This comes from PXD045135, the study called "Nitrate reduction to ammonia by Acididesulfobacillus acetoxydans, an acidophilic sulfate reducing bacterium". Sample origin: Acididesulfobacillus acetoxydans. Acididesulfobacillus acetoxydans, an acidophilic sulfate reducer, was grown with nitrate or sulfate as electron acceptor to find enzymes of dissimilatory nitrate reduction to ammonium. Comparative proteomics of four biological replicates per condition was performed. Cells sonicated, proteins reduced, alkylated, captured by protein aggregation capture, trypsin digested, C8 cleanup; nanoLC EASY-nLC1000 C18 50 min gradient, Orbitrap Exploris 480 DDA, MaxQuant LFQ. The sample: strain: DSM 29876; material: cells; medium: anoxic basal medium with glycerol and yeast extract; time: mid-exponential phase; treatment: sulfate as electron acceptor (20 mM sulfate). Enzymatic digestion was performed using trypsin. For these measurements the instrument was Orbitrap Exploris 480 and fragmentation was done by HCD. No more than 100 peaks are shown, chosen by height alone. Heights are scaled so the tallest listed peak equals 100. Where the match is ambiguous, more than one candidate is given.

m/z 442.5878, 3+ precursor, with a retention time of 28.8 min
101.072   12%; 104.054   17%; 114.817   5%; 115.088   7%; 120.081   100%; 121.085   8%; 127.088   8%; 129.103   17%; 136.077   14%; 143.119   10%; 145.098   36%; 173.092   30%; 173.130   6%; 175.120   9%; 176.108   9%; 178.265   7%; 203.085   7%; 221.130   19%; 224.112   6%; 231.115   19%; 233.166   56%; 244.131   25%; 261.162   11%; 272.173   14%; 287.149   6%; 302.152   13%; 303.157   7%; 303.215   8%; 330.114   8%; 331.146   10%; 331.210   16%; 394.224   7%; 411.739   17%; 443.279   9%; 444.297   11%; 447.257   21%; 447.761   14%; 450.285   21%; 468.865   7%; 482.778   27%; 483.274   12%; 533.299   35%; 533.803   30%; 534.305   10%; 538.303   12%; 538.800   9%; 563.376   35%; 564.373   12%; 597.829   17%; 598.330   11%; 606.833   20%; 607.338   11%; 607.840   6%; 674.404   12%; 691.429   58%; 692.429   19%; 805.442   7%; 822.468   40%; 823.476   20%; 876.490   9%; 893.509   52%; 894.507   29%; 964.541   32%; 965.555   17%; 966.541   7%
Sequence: IFTAAMQLFRK [secure]
Formula: C62H100N16O14S
Theoretical neutral mass: 1324.7326 Da
Mass error: +6.8 ppm
Cleavages seen: 9 of 10
Protein: Bacterial regulatory proteins, tetR family (DEACI_0355, A0A8S0X6F3)
Measured neutral mass: 1324.742 Da
Interpreted peaks: 101.07 [imm. Q]; 104.05 [imm. M]; 120.08 [imm. F]; 121.09 [imm. F isotope]; 129.10 [y1-H2O]; 145.10 [int. TA-CO]; 173.09 [int. TA]; 203.09 [int. AM]; 233.17 [a2]; 244.13 [int. TAA]; 261.16 [b2]; 303.22 [y2]; 331.15 [int. AMQ]; 411.74 [y6^2]; 447.26 [y7^2]; 447.76 [y7^2 isotope]; 450.29 [y3]; 482.78 [y8^2]; 533.30 [y9^2]; 533.80 [y9^2 isotope]; 534.31 [y9^2 2nd isotope]; 563.38 [y4]; 597.83 [y10-H2O^2]; 598.33 [y10-H2O^2 isotope]; 606.83 [y10^2]; 607.34 [y10^2 isotope]; 607.84 [y10^2 2nd isotope]; 674.40 [y5-NH3]; 691.43 [y5]; 692.43 [y5 isotope]; 805.44 [y6-NH3]; 822.47 [y6]; 823.48 [y6 isotope]; 876.49 [y7-NH3]; 893.51 [y7]; 894.51 [y7 isotope]; 964.54 [y8]